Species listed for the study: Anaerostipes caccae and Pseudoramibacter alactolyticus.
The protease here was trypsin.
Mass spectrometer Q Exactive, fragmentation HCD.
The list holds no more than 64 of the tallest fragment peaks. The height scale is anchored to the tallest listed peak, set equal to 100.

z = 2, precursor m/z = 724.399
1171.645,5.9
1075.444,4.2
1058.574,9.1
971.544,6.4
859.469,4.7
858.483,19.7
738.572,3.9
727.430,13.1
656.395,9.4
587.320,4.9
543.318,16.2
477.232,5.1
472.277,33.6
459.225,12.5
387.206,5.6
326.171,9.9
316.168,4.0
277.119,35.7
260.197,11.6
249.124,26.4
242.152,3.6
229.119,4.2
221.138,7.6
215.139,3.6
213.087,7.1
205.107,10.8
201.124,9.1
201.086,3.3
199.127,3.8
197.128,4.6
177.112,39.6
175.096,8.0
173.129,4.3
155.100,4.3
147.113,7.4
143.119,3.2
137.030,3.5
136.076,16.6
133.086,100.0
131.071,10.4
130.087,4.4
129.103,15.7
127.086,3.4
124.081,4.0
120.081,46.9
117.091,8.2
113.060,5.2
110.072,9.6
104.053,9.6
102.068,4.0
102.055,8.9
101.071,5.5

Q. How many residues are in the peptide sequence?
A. Number of residues: 13.

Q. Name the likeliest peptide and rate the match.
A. FELSIMALAPDIK (confidence 99%)

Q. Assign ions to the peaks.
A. immonium E 102.06 | immonium M 104.05 | immonium F 120.08 | y1-H2O 129.10 | y1-NH3 130.09 | y1 147.11 | internal LS-CO 173.13 | internal LS 201.12 | internal PD 213.09 | internal DI 229.12 | a2 249.12 | y2 260.20 | b2 277.12 | internal IMA 316.17 | internal PDI 326.17 | internal MALA 387.21 | b4-H2O 459.23 | y4 472.28 | b4 477.23 | y5 543.32 | y6 656.40 | y7 727.43 | y8 858.48 | y9 971.54 | y10 1058.57

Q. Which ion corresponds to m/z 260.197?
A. The signal at m/z 260.197 corresponds to y2, namely the last 2 residues (IK), charge 1+.